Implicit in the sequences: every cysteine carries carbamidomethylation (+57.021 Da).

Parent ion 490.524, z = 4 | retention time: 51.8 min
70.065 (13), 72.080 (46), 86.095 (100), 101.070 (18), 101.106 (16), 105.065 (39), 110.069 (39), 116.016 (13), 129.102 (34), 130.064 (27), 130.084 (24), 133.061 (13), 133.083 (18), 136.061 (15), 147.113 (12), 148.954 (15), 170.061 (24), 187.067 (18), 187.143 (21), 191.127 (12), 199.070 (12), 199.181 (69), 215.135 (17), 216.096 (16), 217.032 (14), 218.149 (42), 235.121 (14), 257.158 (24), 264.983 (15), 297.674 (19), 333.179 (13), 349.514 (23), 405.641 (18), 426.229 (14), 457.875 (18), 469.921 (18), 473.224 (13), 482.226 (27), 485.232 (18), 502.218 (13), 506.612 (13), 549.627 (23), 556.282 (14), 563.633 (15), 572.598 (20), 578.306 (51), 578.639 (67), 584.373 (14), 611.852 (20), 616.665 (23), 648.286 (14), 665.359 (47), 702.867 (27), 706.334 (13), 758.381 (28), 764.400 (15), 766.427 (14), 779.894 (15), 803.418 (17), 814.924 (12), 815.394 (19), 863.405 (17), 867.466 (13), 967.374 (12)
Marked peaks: 147.113 is y1 +K, 218.149 is y2 +A, 333.179 is y3 +D, 702.867 is y13²⁺, 506.612 is y14³⁺ +I, 578.306 is y16³⁺ +SQ, 611.852 is b11²⁺, 129.102 is y1-H2O, 482.226 is y9-H2O²⁺, 665.359 is y12-H2O²⁺, 814.924 is y15-NH3²⁺, 199.181 is a2, 70.065 is immonium P, 72.080 is immonium V, 86.095 is immonium L/I, 101.106 is immonium K, 110.069 is immonium H, 578.639 is y16³⁺ iso1
Interpretation: LLSQIGRPIDEPHVADAK - 90%
Modified residues: none | Elemental formula: C86H143N25O27 | Calculated mass: 1958.0585 Da | Taxon: Haloferax mediterranei | Neutral mass: 1958.067 Da | Residues the ladder does not order: S3-Q4, G6-E11, P12-A15

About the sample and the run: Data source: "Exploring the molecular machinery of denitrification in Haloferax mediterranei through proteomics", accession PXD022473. Sample: Haloferax mediterranei ATCC 33500. The sample: strain: R-4 (ATCC 33500); material: membrane fraction (detergent micelles); genotype: wild type; treatment: anaerobic with 50 mM nitrate (denitrifying); time: 6 days anaerobic incubation; medium: 20% salt water with 0.5% yeast extract; extract: Triton X-100 solubilised membrane proteins; method: reversed-phase peptide LC, positive ESI QTOF, Auto MS/MS. For digestion, trypsin was used. Precursors were fragmented using CID.